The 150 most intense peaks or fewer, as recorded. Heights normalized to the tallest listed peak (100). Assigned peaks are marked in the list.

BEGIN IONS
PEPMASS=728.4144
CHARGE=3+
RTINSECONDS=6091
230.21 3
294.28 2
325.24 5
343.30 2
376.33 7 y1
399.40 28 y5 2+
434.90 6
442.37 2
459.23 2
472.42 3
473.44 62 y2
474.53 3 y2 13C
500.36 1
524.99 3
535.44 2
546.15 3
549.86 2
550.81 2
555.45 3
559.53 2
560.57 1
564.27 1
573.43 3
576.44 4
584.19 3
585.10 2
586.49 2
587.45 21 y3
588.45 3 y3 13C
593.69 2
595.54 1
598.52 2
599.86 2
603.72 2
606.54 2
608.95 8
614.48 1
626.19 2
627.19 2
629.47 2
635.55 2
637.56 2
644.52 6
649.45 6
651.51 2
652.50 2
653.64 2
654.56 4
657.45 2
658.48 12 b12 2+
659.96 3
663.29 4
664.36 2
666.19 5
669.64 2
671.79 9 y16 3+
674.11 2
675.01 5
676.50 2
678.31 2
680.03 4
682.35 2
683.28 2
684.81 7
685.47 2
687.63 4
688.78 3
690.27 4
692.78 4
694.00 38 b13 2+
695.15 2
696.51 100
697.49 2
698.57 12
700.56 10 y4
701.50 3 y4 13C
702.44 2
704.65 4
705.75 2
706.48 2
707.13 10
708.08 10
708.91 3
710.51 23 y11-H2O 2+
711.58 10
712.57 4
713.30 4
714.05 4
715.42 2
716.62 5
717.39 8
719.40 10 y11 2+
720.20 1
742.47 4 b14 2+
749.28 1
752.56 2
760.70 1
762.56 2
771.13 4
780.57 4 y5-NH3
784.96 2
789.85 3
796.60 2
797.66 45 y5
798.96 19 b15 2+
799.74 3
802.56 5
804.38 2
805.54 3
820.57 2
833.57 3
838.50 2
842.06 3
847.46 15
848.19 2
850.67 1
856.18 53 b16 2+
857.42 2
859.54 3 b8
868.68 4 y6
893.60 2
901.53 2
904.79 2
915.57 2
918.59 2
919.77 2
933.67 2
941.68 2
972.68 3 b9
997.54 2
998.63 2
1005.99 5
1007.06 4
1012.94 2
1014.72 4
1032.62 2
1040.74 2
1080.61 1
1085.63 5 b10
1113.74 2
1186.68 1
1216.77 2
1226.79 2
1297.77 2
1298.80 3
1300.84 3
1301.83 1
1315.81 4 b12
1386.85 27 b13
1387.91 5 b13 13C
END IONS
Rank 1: VAPDEHPILLTEAPLNPK(tmt) (confident)
Theoretical neutral mass: 2182.2201 Da; Matched intensity: 46%; Backbone bonds with an ion: 11 of 17; Species: Homo sapiens; Precursor neutral mass: 2182.221 Da; Order not fixed by the main ion series: V1-A2, P3-P7, T11-E12

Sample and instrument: Derived from Homo sapiens. Experimental condition: run type: fraction series; strain: Jurkat; material: cells; health: T-cell acute lymphoblastic leukemia cell line; time: 4 hours; tmt channels: vehicle (DMSO) x3, ALV1 1 µM, ALV2 1 µM; fraction: 18. The proteins had been digested by trypsin. MS/MS on Orbitrap Fusion Lumos, fragmentation by CID. Fragments were measured at unit resolution, so match them within 0.5 m/z.